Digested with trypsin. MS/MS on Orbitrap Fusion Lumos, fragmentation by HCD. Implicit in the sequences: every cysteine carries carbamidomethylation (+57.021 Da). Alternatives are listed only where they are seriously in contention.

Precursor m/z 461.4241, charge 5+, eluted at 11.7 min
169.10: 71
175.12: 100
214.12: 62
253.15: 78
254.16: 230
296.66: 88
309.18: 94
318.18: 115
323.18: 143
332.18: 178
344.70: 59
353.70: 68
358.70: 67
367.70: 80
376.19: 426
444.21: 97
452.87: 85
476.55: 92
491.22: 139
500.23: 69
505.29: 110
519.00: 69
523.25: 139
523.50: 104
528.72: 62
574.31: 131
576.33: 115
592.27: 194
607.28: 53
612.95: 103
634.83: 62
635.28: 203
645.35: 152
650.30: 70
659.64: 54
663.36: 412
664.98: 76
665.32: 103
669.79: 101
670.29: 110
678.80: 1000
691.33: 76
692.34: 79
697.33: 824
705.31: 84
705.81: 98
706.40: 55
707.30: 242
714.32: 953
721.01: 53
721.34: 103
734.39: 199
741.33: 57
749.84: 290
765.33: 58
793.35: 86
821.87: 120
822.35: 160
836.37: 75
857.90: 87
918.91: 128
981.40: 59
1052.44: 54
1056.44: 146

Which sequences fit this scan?
AAAPRPPGSAASGRPHDDTDSNR, 99%

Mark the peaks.
678.80 (y12 2+), 714.32 (y13 2+), 697.33 (y20 3+), 376.19 (y3), 749.84 (y14 2+), 707.30 (y6), 254.16 (PR internal), 635.28 (y11 2+), 592.27 (y5), 1056.44 (y9), 491.22 (y4), 918.91 (y18 2+), 821.87 (y16 2+), 505.29 (PRPPG internal), 670.29 (y12-NH3 2+), 721.34 (y21 3+ iso1), 612.95 (y18 3+), 665.32 (y19 3+ iso1), 669.79 (y12-H2O 2+), 175.12 (y1), 705.81 (y13-NH3 2+), 476.55 (y13 3+), 793.35 (y15 2+), 452.87 (y12 3+), 705.31 (y13-H2O 2+), 664.98 (y19 3+), 169.10 (AP internal), 214.12 (b3), 528.72 (y9 2+), 721.01 (y21 3+)

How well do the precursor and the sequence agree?
Computed m/z 461.4233, giving +1.8 ppm error.

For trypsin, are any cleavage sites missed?
There are none.

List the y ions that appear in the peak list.
y1, y3, y4, y5, y6, y9, y11, y12, y13, y14, y15, y16, y18, y19, y20 and y21.